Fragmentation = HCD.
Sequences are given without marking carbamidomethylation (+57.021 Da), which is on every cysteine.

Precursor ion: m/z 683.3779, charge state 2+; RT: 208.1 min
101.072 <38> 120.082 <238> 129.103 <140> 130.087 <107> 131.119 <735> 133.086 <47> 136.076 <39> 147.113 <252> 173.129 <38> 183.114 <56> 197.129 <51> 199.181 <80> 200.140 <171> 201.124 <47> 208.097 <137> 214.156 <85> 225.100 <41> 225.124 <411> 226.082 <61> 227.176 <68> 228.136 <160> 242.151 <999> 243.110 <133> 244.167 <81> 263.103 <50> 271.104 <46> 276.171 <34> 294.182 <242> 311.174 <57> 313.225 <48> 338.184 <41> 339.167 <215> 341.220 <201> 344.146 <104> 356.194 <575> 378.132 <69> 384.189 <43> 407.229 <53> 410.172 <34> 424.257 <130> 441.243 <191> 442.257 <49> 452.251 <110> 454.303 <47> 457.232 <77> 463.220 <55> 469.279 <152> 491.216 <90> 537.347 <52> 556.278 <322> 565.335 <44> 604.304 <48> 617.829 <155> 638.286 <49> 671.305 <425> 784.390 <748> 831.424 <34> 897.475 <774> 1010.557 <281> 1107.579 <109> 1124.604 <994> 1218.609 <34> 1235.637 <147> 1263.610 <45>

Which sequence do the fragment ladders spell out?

Given a precursor m/z of 683.3779 and a charge of 2+, the neutral mass equals 1364.741 Da.

Take water plus a proton (19.018) as the start and read the y series from the C-terminus:
y1 147.113: +128.095 = K
y2 294.182: +147.069 = F
y4 556.278: +262.096 = perhaps D + F, or M + M (order unknown)
y5 671.305: +115.027 = D
y6 784.390: +113.085 = L/I
y7 897.475: +113.085 = L/I
y8 1010.557: +113.082 = L/I
y9 1124.604: +114.047 = N
End of the y ladder to MH+: 241.14 = perhaps L/I + Q (order unknown)

b series, read from the N-terminus, starting from a proton (1.007):
b2 242.151: +241.144 = perhaps L/I + Q (order unknown)
b3 356.194: +114.043 = N
b4 469.279: +113.085 = L/I

That gives [241.144 Da]NLLLD[262.096 Da]FK; these steps do not settle the rest. Any L could be I.

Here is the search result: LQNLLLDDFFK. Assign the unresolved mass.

The gap of 241.144 is LQ, calculated 241.143.
The gap of 262.096 is DF, calculated 262.095.
Total: 1364.734 Da calculated, 1364.741 Da from the precursor.

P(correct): 99%
Peak assignments:
- y1, 147.113
- y2, 294.182
- y4, 556.278
- y5, 671.305
- y6, 784.390
- y7, 897.475
- y8, 1010.557
- y9, 1124.604
- b2, 242.151
- b3, 356.194
- b4, 469.279
- y1-18, 129.103
- y1-17, 130.087
- y2-18, 276.171
- y6-17^2, 384.189
- y9-17, 1107.579
- y10-17, 1235.637
- y10-18^2, 617.829
- b2-17, 225.124
- b3-18, 338.184
- b3-17, 339.167
- b4-17, 452.251
- b5-17, 565.335
- a2, 214.156
- int. LL-28, 199.181
- int. NL-28, 200.140
- int. LL, 227.176
- int. NL, 228.136
- int. QN, 243.110
- int. DF, 263.103
- int. NLL, 341.220
- int. LDD, 344.146
- int. DDF, 378.132
- int. DFF, 410.172
- int. NLLL, 454.303
- int. LLDD, 457.232
- int. LDDF, 491.216
- immonium Q, 101.072
- immonium F, 120.082